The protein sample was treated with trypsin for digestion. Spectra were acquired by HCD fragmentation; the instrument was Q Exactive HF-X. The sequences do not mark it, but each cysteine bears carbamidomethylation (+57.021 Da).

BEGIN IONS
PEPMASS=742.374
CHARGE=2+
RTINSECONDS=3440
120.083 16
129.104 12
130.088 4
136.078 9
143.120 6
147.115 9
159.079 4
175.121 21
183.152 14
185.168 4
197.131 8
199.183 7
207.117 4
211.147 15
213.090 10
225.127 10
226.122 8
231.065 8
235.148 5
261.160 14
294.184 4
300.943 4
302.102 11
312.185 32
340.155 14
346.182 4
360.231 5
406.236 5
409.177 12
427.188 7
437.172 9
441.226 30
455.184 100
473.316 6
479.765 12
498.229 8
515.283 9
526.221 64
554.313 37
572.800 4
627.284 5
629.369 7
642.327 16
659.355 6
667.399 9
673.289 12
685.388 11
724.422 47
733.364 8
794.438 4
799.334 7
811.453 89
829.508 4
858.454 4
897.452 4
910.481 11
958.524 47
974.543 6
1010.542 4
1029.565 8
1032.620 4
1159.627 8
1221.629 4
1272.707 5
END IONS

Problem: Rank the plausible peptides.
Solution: [-17.0265]-QLDDAFSGIIEHR 0.99

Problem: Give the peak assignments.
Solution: y1 = 175.121 | y2 = 312.185 | y3 = 441.226 | y4 = 554.313 | y5 = 667.399 | y6 = 724.422 | y7 = 811.453 | y8 = 958.524 | y8++ = 479.765 | y9 = 1029.565 | y9++ = 515.283 | y10++ = 572.800 | b2 = 225.127 | b3 = 340.155 | b4 = 455.184 | b5 = 526.221 | b6 = 673.289 | b2-H2O = 207.117 | b4-H2O = 437.172 | b8-H2O = 799.334 | a2 = 197.131 | a4 = 427.188 | a5 = 498.229 | parent-H2O++ = 733.364 | int. DD = 231.065 | int. DDA = 302.102 | Imm-F = 120.083

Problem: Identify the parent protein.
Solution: 5-amino-6-ribitylamino-2,4(1H, 3H)-pyrimidinedione 5'-phosphate phosphatase (Promiscuous) (ribZC, A0A1D2KYN2, Brochothrix thermosphacta), residues 166 to 178.

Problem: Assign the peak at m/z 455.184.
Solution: Peak m/z 455.184 -> b4: the first 4 residues (QLDD), charge 1+.

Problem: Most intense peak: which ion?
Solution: m/z 455.184 is b4: the first 4 residues (QLDD), charge 1+.

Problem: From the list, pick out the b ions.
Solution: b2, b3, b4, b5 and b6.